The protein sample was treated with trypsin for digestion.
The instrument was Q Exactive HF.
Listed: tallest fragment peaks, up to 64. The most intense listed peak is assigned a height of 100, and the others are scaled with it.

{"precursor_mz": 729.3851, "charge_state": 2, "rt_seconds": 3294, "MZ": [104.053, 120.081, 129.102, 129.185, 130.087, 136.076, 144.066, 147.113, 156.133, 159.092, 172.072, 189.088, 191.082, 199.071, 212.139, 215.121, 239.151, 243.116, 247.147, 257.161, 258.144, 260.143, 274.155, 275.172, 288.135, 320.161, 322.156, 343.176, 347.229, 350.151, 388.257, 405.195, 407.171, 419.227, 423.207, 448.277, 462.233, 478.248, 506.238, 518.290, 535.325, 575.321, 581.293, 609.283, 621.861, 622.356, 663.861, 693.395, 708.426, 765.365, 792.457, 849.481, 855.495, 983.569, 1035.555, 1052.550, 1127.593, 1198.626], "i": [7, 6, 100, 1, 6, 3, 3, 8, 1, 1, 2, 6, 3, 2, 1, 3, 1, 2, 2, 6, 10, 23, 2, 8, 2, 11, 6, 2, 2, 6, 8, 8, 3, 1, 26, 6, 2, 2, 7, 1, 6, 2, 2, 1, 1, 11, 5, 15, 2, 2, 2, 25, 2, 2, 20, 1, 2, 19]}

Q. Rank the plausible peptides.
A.
  MKYWGVASFLQK (0.99)

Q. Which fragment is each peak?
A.
129.102 → y1-H2O
423.207 → b3
849.481 → y8
260.143 → b2
1035.555 → y9
1198.626 → y10
693.395 → y6
622.356 → y5
258.144 → y2-NH3
388.257 → y3
147.113 → y1
275.172 → y2
405.195 → b3-H2O
506.238 → internal YWGV
104.053 → Imm-M
130.087 → y1-NH3
257.161 → y2-H2O
535.325 → y4
350.151 → internal YW
322.156 → internal YW-CO
120.081 → Imm-F
663.861 → y11 2+
136.076 → Imm-Y
407.171 → internal YWG
343.176 → internal WGV
243.116 → b2-NH3
478.248 → internal KYW
765.365 → b6
581.293 → a4
792.457 → y7
462.233 → b8 2+
419.227 → internal ASFL
609.283 → b4
159.092 → Imm-W
518.290 → y9 2+

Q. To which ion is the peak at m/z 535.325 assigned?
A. m/z 535.325 = y4; the last 4 residues (FLQK), charge 1+.

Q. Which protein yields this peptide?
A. Retinol-binding protein 4 (RBP4, P02753), residues 106 to 117.

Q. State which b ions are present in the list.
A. b2, b3, b4, b6 and b8.

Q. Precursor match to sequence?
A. Computed m/z 729.3841, giving +1.3 ppm error.